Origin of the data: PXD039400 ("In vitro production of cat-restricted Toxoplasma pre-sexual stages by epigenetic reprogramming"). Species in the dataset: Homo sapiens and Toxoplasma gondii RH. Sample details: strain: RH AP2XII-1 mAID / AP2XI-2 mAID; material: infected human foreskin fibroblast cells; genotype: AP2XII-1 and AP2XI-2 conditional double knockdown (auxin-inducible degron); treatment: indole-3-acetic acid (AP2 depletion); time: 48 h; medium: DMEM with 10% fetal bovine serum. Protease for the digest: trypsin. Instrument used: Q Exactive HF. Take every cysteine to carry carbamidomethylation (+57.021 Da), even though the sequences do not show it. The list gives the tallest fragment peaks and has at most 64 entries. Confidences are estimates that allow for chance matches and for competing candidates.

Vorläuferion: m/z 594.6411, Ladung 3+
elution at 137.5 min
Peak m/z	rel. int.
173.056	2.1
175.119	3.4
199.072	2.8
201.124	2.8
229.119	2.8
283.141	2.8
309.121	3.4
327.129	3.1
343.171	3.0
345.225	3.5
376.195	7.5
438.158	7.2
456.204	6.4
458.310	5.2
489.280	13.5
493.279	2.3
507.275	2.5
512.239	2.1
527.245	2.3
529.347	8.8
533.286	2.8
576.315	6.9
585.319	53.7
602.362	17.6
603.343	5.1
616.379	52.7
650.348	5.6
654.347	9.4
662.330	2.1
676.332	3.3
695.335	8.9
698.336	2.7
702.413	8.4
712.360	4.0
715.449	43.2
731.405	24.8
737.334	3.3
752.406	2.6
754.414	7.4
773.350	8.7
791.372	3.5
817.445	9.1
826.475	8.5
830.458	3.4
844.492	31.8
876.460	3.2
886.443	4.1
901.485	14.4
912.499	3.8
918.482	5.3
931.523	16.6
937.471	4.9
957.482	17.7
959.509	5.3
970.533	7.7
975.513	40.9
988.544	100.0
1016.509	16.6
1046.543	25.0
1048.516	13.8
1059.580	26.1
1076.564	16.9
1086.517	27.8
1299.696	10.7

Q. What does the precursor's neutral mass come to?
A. 1780.901 Da, from (m/z − 1.00728) × 3.

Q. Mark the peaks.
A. 173.056 = b2 | 175.119 = y1 | 376.195 = y3 | 489.280 = y4 | 493.279 = internal PAAPGV | 602.362 = y5 | 650.348 = y12++ | 731.405 = y6 | 826.475 = y7-H2O | 844.492 = y7 | 1046.543 = y9 | 1299.696 = y12

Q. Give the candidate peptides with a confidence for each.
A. DGAPAAPGVSDIELISNR (99%)